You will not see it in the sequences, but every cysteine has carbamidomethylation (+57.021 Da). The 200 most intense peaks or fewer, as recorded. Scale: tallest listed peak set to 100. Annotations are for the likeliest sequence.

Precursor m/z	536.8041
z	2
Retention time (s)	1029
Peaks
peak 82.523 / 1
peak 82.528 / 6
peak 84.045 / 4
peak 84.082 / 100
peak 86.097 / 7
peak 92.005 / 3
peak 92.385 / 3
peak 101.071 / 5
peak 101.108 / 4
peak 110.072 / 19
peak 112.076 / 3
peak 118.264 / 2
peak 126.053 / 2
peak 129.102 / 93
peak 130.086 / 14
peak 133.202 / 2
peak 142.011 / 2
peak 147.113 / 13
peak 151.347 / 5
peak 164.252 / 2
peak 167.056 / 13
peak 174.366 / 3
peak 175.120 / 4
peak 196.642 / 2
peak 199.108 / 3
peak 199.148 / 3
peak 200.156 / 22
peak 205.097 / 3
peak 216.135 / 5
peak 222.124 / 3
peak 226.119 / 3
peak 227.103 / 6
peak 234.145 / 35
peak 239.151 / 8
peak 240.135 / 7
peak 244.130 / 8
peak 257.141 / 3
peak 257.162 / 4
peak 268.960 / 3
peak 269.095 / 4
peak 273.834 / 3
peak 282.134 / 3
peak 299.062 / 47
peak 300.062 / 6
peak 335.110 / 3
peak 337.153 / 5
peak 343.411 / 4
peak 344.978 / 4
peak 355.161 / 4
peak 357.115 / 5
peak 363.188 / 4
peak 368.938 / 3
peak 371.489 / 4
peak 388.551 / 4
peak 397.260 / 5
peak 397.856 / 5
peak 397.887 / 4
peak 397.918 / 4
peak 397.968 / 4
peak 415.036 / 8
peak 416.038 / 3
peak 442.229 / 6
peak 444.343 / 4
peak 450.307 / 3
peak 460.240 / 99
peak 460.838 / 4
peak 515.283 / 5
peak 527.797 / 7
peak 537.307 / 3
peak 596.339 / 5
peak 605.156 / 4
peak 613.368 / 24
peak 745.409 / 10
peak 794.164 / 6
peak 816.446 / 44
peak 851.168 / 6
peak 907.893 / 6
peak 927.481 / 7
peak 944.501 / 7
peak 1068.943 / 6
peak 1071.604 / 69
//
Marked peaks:
147.113 y1
234.145 y2
363.188 y3
460.240 y4
745.409 y7
816.446 y8
944.501 y9
257.162 b2
613.368 b6
129.102 y1-H2O
130.086 y1-NH3
216.135 y2-H2O
442.229 y4-H2O
927.481 y9-NH3
239.151 b2-H2O
240.135 b2-NH3
596.339 b6-NH3
101.108 a1
527.797 precursor-H2O²⁺
226.119 int AAT-H2O
244.130 int AAT
84.045 Imm-E-H2O
84.082 Imm-K-NH3
86.097 Imm-L/I
101.071 Imm-Q
Best candidate: KQAATLPESK - high
PTMs: none | Formula: C46H81N13O16 | Theoretical neutral mass: 1071.5924 Da | Mass error: +1.1 ppm | Bond coverage: 7 of 9 | From protein: Manganese transporter (troA, A0A0B7GTA8) | Protein positions: 183-192

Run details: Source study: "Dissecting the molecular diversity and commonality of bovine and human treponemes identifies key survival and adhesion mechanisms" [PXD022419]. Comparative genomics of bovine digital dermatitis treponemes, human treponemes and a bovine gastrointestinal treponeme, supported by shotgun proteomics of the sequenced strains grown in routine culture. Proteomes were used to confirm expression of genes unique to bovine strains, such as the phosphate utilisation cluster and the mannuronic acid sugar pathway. The sample: organism: Treponema phagedenis; material: cell pellet. The protein sample was treated with trypsin for digestion. MS/MS acquired on Q Exactive.